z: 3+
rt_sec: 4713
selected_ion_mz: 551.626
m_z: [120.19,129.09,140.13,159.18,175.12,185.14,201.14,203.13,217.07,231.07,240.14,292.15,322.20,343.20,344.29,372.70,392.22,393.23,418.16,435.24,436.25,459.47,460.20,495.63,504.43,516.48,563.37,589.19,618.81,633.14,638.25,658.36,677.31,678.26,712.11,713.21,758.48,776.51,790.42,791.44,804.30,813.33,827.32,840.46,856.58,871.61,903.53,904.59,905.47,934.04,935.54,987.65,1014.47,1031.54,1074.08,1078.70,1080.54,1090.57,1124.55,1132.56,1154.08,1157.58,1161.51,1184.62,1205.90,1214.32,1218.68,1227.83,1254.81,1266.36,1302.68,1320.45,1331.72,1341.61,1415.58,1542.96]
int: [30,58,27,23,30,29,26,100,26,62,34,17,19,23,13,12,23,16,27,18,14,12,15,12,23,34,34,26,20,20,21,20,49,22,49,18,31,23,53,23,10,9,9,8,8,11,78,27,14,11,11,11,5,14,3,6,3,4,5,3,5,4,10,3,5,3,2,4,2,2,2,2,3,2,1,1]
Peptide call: TEFDEKLLNQIFR (0.99)
Modified residues: none | Monoisotopic mass: 1651.8570 Da | Cleavages seen: 11 of 12 | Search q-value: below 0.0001 | Protein: E3 ubiquitin/ISG15 ligase TRIM25 isoform X1 (trim25.S, A0A1L8END8) | Residues: 327-339 | Organism: Xenopus laevis
Fragment matches: [(175.12, "y(1)"), (322.20, "y(2)"), (435.24, "y(3)"), (563.37, "y(4)"), (677.31, "y(5)"), (790.42, "y(6)"), (903.53, "y(7)"), (1031.54, "y(8)"), (516.48, "y(8)++"), (638.25, "y(10)++"), (712.11, "y(11)++"), (776.51, "y(12)++"), (231.07, "b(2)"), (1090.57, "b(9)"), (1218.68, "b(10)"), (1331.72, "b(11)"), (418.16, "y(3)-NH3"), (203.13, "a(2)"), (120.19, "Imm-F"), (678.26, "y(5) isotope"), (791.44, "y(6) isotope"), (904.59, "y(7) isotope")]

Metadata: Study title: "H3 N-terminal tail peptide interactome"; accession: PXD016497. The biological source of the sample is Xenopus laevis. Conditions of this sample: material: egg extract; extract: biotinylated H3.3 N-terminal tail peptide pull-down, streptavidin beads. Proteins were proteolysed with trypsin. Instrument: Orbitrap Fusion, HCD. Fragments were measured at unit resolution, so match them within 0.5 m/z.